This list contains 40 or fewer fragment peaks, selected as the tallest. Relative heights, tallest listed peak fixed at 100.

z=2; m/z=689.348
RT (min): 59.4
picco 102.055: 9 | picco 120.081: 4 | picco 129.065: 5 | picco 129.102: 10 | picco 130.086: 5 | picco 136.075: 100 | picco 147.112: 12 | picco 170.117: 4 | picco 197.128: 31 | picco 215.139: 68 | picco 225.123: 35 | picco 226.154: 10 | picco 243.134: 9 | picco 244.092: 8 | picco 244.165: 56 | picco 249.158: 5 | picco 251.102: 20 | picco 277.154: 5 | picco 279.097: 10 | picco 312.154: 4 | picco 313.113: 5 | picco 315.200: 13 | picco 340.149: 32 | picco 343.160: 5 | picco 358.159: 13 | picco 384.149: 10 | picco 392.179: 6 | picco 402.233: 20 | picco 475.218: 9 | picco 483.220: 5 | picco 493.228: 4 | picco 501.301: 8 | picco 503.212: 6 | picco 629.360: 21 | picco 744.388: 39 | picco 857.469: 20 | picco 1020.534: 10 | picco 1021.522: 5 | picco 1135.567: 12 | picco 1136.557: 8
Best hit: ELDYLDGAVSAPK, 0.99
Mods: none; Molecular formula: C61H96N14O22; Explained intensity: 86%; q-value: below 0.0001; From protein: Phosphoglycerate kinase (PANT1444_LOCUS16923, A0A7S0F4H3); Residues: 213-225; Species: Phaeocystis antarctica; Order not shown by the fragments: E1-L2, G7-A8
Peak annotations:
picco 102.055: 9 <a1> | picco 120.081: 4 <?> | picco 129.065: 5 <int. GA> | picco 129.102: 10 <y1-H2O> | picco 130.086: 5 <y1-NH3> | picco 136.075: 100 <imm Y> | picco 147.112: 12 <y1> | picco 170.117: 4 <?> | picco 197.128: 31 <?> | picco 215.139: 68 <a2> | picco 225.123: 35 <b2-H2O> | picco 226.154: 10 <y2-H2O> | picco 243.134: 9 <b2> | picco 244.092: 8 <int. DGA> | picco 244.165: 56 <y2> | picco 249.158: 5 <int. YL-CO> | picco 251.102: 20 <int. DY-CO> | picco 277.154: 5 <int. YL> | picco 279.097: 10 <int. DY> | picco 312.154: 4 <?> | picco 313.113: 5 <?> | picco 315.200: 13 <y3> | picco 340.149: 32 <b3-H2O> | picco 343.160: 5 <int. DGAV> | picco 358.159: 13 <b3> | picco 384.149: 10 <?> | picco 392.179: 6 <int. LDY> | picco 402.233: 20 <y4> | picco 475.218: 9 <?> | picco 483.220: 5 <?> | picco 493.228: 4 <?> | picco 501.301: 8 <y5> | picco 503.212: 6 <b4-H2O> | picco 629.360: 21 <y7> | picco 744.388: 39 <y8> | picco 857.469: 20 <y9> | picco 1020.534: 10 <y10> | picco 1021.522: 5 <?> | picco 1135.567: 12 <y11> | picco 1136.557: 8 <?>

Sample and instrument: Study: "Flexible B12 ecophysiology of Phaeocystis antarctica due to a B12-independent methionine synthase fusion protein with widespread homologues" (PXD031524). Taxonomy: Phaeocystis antarctica. Digestion protease: trypsin. Measured on Q Exactive.